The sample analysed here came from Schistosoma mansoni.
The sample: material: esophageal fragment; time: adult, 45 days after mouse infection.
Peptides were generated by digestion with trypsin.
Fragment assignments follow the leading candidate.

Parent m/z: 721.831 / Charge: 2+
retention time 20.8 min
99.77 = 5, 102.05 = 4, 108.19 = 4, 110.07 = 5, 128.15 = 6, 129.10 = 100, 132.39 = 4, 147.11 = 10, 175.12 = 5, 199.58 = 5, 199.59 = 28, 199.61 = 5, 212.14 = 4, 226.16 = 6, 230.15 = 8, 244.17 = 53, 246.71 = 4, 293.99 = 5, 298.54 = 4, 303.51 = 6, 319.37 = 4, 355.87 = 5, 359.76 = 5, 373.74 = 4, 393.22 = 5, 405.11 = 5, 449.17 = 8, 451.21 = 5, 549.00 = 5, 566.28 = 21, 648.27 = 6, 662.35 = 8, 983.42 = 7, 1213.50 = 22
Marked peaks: y1 +K = 147.11 | y2 +P = 244.17 | y5 +C(cam)ED = 648.27 | y10 = 1213.50 | b2 +TK = 230.15 | y1-H2O = 129.10 | y2-H2O = 226.16 | b2-H2O = 212.14 | internal C(cam)ED = 405.11
Possible peptides:
1) TKSDTYVC(cam)EDPK (highly likely, 90%)
PTMs: carbamidomethylation on C8
Elemental formula: C60H95N15O24S
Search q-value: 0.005
Order taken from the database: T1-K2, S3-V7, C8-D10